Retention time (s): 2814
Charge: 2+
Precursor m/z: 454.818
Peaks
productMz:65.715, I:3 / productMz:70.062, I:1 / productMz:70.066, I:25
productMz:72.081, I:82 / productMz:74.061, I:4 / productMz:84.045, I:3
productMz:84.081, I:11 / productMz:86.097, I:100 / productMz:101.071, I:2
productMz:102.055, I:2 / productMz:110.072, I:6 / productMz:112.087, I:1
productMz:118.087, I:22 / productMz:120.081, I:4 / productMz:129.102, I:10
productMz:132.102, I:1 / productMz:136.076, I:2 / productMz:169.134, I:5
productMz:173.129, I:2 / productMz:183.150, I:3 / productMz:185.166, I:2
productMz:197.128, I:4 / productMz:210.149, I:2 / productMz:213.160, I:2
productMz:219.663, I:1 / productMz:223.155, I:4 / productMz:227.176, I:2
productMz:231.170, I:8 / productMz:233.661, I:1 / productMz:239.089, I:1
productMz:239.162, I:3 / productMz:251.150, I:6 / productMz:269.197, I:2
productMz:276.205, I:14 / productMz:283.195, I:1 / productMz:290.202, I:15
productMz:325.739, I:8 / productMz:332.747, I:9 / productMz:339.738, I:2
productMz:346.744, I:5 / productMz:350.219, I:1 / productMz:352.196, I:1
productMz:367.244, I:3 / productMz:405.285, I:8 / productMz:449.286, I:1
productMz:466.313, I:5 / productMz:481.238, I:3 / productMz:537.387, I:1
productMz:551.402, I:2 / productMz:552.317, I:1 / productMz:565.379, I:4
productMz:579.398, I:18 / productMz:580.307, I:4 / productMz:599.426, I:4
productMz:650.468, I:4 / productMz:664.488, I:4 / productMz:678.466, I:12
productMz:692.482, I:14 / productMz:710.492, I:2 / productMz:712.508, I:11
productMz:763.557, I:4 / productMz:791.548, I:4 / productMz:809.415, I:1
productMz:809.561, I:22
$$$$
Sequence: VPLRVLLV
Match probability: 0.90
Close rivals: VPLRVLVL (0.05)
Mods: none; Chemical formula: C44H81N11O9; Matched intensity: 72%; Bonds covered: 7 of 7; Protein's organism: Homo sapiens; Observed mass: 907.621 Da
Ion assignments under the best match:
y1	118.087
y2	231.170
y5	599.426
y6	712.508
y7	809.561
y7++	405.285
b2	197.128
b4	466.313
b4++	233.661
b5	565.379
b5++	283.195
b6	678.466
b6++	339.738
b7	791.548
y2-H2O	213.160
b4-NH3	449.286
a2	169.134
a5	537.387
a6	650.468
a7	763.557
int LL	227.176
int PLR	367.244
int PLRVL	579.398
int PLRVLL	692.482
imm(P)	70.066
imm(V)	72.081
imm(L/I)	86.097
imm(R-NH3)	112.087

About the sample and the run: The sample was sourced from Homo sapiens. Recorded for this sample: material: kidney tumour tissue; clinical group: renal cell carcinoma; extract: HLA class I immunopeptides (W6/32 immunoprecipitation); fraction: 7. Peptides analyzed as is, no protease digest. The instrument in this experiment was Q Exactive HF.